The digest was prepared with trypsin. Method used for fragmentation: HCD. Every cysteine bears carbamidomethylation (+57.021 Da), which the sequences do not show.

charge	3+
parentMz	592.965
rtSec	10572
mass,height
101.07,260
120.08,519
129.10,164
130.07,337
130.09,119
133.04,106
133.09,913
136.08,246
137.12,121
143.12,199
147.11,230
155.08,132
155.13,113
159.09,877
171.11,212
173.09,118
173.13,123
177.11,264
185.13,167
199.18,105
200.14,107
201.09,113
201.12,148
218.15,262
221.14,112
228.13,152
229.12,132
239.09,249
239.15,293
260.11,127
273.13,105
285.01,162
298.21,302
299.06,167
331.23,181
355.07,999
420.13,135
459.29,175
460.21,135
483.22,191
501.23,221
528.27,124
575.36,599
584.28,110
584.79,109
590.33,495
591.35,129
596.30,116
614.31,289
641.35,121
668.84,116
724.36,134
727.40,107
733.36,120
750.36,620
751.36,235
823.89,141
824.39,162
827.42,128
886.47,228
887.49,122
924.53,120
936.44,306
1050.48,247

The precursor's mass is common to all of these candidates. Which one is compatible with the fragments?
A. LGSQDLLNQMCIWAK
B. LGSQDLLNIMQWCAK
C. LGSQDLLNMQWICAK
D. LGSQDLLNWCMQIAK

Choice D (LGSQDLLNWCMQIAK). Per candidate, the matched b and y ions number 8 for A, 8 for B, 8 for C and 12 for D.

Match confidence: near certain, 99%
Fragment matches:
147.11  y1
218.15  y2
331.23  y3
459.29  y4
590.33  y5
750.36  y6
936.44  y7
1050.48  y8
171.11  b2
501.23  b5
614.31  b6
727.40  b7
129.10  y1-H2O
130.09  y1-NH3
200.14  y2-H2O
201.12  y2-NH3
460.21  y7-NH3²⁺
751.36  y12-H2O²⁺
823.89  y14-NH3²⁺
483.22  b5-H2O
596.30  b6-H2O
143.12  a2
420.13  internal CMQ
101.07  immonium Q
133.04  immonium C(cam)
159.09  immonium W
824.39  y14-NH3²⁺ M+1